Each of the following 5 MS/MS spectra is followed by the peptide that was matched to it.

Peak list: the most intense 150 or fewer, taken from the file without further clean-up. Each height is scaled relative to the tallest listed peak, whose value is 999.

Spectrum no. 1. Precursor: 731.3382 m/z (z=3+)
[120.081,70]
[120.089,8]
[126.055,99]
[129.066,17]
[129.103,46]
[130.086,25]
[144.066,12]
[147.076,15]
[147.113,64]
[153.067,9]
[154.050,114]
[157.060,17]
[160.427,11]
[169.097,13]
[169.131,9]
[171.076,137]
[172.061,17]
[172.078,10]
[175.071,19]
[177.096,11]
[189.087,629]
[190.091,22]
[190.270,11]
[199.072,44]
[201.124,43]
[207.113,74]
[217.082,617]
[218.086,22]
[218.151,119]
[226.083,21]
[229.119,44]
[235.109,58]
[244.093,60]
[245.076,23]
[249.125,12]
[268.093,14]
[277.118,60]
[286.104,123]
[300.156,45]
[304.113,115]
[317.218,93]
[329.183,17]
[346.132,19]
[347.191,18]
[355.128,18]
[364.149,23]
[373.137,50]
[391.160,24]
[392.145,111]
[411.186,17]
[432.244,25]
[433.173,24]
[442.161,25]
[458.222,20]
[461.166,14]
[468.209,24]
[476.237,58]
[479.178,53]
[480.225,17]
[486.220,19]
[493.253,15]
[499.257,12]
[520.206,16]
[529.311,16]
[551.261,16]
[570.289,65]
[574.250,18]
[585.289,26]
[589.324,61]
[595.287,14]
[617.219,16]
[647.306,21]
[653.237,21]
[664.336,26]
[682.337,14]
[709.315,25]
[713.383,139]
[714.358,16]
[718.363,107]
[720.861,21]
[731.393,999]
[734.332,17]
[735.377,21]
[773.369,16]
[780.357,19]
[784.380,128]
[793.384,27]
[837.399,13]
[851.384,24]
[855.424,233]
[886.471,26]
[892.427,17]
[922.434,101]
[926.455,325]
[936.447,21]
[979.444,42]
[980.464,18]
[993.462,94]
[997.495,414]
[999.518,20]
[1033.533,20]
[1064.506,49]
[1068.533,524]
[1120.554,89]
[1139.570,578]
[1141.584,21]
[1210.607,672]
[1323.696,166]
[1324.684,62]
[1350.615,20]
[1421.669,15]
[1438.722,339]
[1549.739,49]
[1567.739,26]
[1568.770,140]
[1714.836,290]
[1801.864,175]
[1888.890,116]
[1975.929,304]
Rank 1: SESSSFEDLAAAAAHEIEEAK [0.99]
Chemical formula: C92H142N24O38; Calculated monoisotopic mass: 2190.9917 Da; Mass error: +0.5 ppm; Backbone bonds with an ion: 19 of 20; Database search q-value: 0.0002; Taxon: Trichoplusia ni; Observed mass: 2190.993 Da; Order not fixed by the main ion series: S1-E2
Peak identities:
120.08,immonium F
129.10,y1-H2O
130.09,y1-NH3
147.08,SS-CO internal
147.11,y1
157.06,SS-H2O internal
175.07,SS internal
189.09,a2
190.09,a2 isotope
199.07,b2-H2O
201.12,y2-NH3
207.11,SF-CO internal
217.08,b2
218.09,b2 isotope
218.15,y2
229.12,DL internal
235.11,SF internal
245.08,ED internal
249.13,FE-CO internal
277.12,FE internal
286.10,b3-H2O
300.16,DLA internal
304.11,b3
329.18,y3-H2O
347.19,y3
364.15,SFE internal
373.14,b4-H2O
392.15,FED internal
458.22,y4-H2O
476.24,y4
479.18,SFED internal
499.26,y9++
570.29,y11++
589.32,y5
718.36,y6
784.38,y15++
837.40,y7-H2O
855.42,y7
892.43,y17-H2O++
926.46,y8
936.45,y18-NH3++
980.46,y9-NH3
997.50,y9
1068.53,y10
1139.57,y11
1210.61,y12
1323.70,y13
1438.72,y14
1549.74,y15-H2O
1714.84,y16
1801.86,y17
1888.89,y18
1975.93,y19

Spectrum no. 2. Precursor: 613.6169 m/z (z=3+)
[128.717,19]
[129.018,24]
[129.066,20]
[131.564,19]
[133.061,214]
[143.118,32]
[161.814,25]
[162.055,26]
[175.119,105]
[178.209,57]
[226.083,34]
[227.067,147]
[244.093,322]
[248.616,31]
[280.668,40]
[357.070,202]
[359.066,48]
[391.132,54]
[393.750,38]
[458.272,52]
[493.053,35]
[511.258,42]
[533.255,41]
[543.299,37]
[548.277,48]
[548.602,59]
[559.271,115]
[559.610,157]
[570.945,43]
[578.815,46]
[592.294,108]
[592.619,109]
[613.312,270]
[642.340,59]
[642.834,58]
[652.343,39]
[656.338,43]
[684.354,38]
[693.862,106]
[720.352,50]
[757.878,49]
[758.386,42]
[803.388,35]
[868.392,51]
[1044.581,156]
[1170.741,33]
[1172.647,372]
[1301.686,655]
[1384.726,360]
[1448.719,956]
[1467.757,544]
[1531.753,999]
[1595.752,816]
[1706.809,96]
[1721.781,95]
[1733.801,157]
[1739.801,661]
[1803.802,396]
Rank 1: DQM(+15.99)M(+15.99)EQEELIAGTRR [0.99]
Chemical formula: C72H123N23O29S2; Calculated monoisotopic mass: 1837.8298 Da; Mass error: -0.5 ppm; Backbone bonds with an ion: 9 of 14; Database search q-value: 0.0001; Taxon: Trichoplusia ni; Observed mass: 1837.829 Da; Order not fixed by the main ion series: D1-Q2, A11-R14
Peak identities:
129.07,AG internal
175.12,y1
226.08,b2-H2O
227.07,b2-NH3
244.09,b2
280.67,y5++
391.13,b3
393.75,y7++
458.27,y8++
543.30,y5-NH3
642.34,y11-H2O++
642.83,y11-NH3++
1044.58,y9
1172.65,y10
1301.69,y11
1384.73,y12-CH4SO
1448.72,y12
1531.75,y13-CH4SO
1595.75,y13

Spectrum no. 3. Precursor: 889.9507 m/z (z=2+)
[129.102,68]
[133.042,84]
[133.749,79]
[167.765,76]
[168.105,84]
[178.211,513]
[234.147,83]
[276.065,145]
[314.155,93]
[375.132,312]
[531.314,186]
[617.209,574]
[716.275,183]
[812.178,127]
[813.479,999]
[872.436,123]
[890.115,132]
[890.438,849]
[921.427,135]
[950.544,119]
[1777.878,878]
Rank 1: (-17.03)-QMVC(+57.02)DVLHPGKPTVSK [0.90]
Chemical formula: C77H127N21O23S2; Calculated monoisotopic mass: 1777.8855 Da; Mass error: +0.8 ppm; Backbone bonds with an ion: 6 of 15; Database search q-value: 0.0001; Taxon: Spodoptera frugiperda; Observed mass: 1777.887 Da; Order not fixed by the main ion series: Q1-D5, P9-K11, P12-V14, S15-K16
Peak identities:
129.10,y1-H2O
133.04,immonium C(cam)
234.15,y2
276.07,C(+57.02)D internal
314.16,a3
375.13,VC(+57.02)D internal
531.31,y5
617.21,b5
716.28,b6
813.48,y8
950.54,y9

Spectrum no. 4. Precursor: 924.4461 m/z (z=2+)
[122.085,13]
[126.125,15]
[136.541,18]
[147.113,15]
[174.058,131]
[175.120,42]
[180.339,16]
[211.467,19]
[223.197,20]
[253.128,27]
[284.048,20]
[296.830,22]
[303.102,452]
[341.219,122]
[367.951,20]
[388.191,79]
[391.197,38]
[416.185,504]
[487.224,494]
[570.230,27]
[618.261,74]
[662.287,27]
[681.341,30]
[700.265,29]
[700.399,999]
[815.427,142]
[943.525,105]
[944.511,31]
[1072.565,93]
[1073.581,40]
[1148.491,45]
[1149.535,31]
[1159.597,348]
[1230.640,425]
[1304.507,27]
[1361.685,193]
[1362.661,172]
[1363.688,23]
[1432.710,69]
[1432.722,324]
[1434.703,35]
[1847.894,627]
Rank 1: (+42.01)-MELAMASEKDPLVSER [0.99]
Chemical formula: C77H130N20O28S2; Calculated monoisotopic mass: 1846.8805 Da; Mass error: -1.5 ppm; Backbone bonds with an ion: 12 of 15; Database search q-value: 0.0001; Taxon: Trichoplusia ni; Observed mass: 1846.878 Da; Order not fixed by the main ion series: P11-V13, S14-E15
Peak identities:
174.06,b1
175.12,y1
303.10,b2
388.19,a3
391.20,y3
416.19,b3
487.22,b4
618.26,b5
681.34,y12++
700.40,y6
815.43,y7
943.53,y8
1072.57,y9
1148.49,b10
1159.60,y10
1230.64,y11
1361.69,y12
1432.71,y13
1847.89,p

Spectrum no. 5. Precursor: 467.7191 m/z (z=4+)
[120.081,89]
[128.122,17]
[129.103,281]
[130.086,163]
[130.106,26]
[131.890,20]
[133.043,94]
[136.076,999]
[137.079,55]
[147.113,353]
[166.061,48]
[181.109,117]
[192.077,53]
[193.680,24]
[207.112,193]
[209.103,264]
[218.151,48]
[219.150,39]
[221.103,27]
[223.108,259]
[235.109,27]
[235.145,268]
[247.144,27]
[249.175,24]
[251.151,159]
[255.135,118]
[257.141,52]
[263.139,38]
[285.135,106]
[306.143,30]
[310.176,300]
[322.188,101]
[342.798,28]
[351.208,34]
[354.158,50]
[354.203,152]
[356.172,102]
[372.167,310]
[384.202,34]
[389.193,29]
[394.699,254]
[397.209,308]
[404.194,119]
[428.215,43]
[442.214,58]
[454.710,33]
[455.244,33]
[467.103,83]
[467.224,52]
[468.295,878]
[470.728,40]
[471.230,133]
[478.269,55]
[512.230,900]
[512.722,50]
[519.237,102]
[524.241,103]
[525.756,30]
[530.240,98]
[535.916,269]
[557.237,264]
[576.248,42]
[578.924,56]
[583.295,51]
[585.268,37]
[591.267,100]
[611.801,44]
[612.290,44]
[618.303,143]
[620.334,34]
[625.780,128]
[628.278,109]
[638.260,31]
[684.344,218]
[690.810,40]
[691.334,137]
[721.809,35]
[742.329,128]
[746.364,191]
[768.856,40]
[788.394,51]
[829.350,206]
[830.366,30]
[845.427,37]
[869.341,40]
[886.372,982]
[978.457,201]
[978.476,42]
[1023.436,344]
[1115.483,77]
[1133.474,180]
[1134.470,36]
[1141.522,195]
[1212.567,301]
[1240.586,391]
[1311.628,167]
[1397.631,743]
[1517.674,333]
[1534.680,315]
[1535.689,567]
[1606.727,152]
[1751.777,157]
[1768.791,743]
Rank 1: VYAHFVQHGSNAC(+57.02)SYK [0.99]
Chemical formula: C83H118N24O24S; Calculated monoisotopic mass: 1866.8472 Da; Mass error: +0.1 ppm; Backbone bonds with an ion: 15 of 15; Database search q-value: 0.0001; Taxon: Trichoplusia ni; Observed mass: 1866.847 Da; Order not fixed by the main ion series: none
Peak identities:
120.08,immonium F
129.10,y1-H2O
130.09,y1-NH3
130.11,y1-H2O isotope
133.04,immonium C(cam)
136.08,immonium Y
137.08,immonium Y isotope
147.11,y1
181.11,AH-CO internal
207.11,YA-CO internal
209.10,AH internal
219.15,FV-CO internal
235.11,YA internal
235.15,a2
247.14,FV internal
257.14,HF-CO internal
263.14,b2
285.14,HF internal
310.18,y2
356.17,AHF internal
372.17,YAH internal
384.20,HFV internal
397.21,y3
455.24,AHFV internal
471.23,b4
512.23,y13+++
519.24,YAHF internal
535.92,y14+++
557.24,y4
576.25,y10++
611.80,b11-H2O++
612.29,b11-NH3++
618.30,b5
625.78,y11++
628.28,y5
690.81,y12-NH3++
742.33,y6
829.35,y7
845.43,b7
869.34,y8-NH3
886.37,y8
1023.44,y9
1133.47,y10-H2O
1134.47,y10-H2O isotope
1240.59,b11
1311.63,b12
1397.63,y12
1517.67,y13-NH3
1534.68,y13
1535.69,y13 isotope
1751.78,y15-NH3
1768.79,y15

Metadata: Species in the dataset: Spodoptera frugiperda and Trichoplusia ni. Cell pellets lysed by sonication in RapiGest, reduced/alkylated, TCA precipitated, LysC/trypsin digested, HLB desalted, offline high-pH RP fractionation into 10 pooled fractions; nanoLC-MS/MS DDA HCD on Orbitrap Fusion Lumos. Digestion of the proteins employed trypsin. Peaks come from MaxQuant's processed lists, in which most multiply charged fragments are given as 1+.